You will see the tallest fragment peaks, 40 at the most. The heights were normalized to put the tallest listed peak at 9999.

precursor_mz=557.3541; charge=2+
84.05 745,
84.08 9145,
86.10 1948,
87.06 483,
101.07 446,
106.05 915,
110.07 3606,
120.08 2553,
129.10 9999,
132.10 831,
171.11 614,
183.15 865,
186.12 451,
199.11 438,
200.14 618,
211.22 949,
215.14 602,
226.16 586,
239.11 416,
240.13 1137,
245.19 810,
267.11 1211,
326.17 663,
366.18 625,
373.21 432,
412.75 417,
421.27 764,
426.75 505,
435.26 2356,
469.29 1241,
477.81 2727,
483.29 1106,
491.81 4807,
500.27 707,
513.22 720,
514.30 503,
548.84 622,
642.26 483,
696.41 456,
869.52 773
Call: KEQKKNILL (probable)
Modified residues: none; Chemical formula: C50H92N14O14; Precursor error: +1.7 ppm; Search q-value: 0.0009; Source protein: E1A-binding protein p400 (EP400, Q96L91); Location: 2333-2341; Protein's organism: Homo sapiens; Observed mass: 1112.694 Da
Peak assignments: 84.05 Imm-E-H2O, 84.08 Imm-K-NH3, 86.10 Imm-L/I, 87.06 Imm-N, 101.07 Imm-Q, 132.10 y1, 240.13 b2-H2O, 245.19 y2, 426.75 b7-NH3++, 435.26 b7++, 483.29 b8-NH3++, 491.81 b8++, 514.30 b4, 548.84 precursor-NH3++, 869.52 b7

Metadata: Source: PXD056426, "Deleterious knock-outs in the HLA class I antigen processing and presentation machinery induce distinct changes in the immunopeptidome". The sample was prepared from Homo sapiens. Sample conditions: strain: HAP1; material: cultured cells; extract: HLA class I immunopeptides (W6/32 immunoprecipitation). No digest: the peptides were measured without adding a protease. Acquisition: HCD on Q Exactive HF.